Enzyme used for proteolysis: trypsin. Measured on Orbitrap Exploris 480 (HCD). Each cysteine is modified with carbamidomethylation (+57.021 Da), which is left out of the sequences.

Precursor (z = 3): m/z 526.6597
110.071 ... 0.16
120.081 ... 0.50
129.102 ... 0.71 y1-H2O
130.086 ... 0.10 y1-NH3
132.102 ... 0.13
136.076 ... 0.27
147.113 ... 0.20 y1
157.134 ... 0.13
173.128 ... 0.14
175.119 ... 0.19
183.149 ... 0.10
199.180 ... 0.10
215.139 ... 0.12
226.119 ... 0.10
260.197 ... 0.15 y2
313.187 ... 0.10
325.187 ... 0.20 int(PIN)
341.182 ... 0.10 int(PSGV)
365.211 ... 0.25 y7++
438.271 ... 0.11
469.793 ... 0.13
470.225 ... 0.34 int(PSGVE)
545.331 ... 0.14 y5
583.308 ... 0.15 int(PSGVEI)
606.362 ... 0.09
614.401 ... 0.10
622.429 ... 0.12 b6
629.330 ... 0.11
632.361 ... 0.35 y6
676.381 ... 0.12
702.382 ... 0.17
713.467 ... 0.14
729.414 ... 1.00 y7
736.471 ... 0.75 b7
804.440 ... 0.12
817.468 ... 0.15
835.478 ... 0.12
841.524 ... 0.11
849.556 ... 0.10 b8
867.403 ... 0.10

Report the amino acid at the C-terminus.
Lysine, written K.

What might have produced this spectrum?
IGLKPINIPSGVEIK (99%)
Further peaks fit a co-eluting peptide: LPQVLINVR, 2+, precursor 526.33. Ions: y1 175.12, b4 438.27, y5 614.40, y6 713.47, y7 841.52